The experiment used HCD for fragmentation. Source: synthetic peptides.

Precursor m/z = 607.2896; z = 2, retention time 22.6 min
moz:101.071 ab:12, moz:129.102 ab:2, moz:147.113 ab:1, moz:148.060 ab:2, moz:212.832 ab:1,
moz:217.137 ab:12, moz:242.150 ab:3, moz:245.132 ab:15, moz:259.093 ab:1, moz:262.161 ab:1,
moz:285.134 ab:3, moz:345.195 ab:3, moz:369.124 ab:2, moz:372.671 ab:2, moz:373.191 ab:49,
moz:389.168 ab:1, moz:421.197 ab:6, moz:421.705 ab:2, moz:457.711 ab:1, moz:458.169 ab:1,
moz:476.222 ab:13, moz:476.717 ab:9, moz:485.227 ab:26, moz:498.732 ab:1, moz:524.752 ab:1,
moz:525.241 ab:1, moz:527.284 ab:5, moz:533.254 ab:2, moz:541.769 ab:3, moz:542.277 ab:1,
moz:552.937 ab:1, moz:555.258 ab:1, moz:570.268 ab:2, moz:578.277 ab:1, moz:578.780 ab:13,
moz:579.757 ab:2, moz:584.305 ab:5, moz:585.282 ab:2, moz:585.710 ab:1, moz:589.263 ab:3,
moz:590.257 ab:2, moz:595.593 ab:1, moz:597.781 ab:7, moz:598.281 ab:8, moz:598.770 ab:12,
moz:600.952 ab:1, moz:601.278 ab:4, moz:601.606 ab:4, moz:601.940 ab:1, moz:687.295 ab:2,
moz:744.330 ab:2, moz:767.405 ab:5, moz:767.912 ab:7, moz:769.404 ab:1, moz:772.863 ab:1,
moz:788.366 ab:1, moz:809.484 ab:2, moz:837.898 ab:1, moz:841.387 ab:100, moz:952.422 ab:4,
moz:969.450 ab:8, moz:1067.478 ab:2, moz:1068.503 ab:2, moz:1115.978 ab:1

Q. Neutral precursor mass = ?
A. In daltons, 1212.565, from (m/z − 1.00728) × 2.

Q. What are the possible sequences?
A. MLQPC(cam)GPPADK
P(correct): 99%

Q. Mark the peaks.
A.
  147.113 y1
  527.284 y5
  584.305 y6
  744.330 y7
  372.671 y7 2+
  841.387 y8
  421.197 y8 2+
  969.450 y9
  485.227 y9 2+
  541.769 y10 2+
  245.132 b2
  373.191 b3
  687.295 b6
  129.102 y1-H2O
  476.222 y9-H2O 2+
  476.717 y9-NH3 2+
  533.254 y10-NH3 2+
  217.137 a2
  345.195 a3
  598.281 precursor-H2O 2+
  242.150 int. LQ
  101.071 immonium Q

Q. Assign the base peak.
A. At m/z 841.387 the ion is y8, which denotes the last 8 residues (PCGPPADK), charge 1+.

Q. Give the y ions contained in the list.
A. y1, y5, y6, y7, y8, y9 and y10.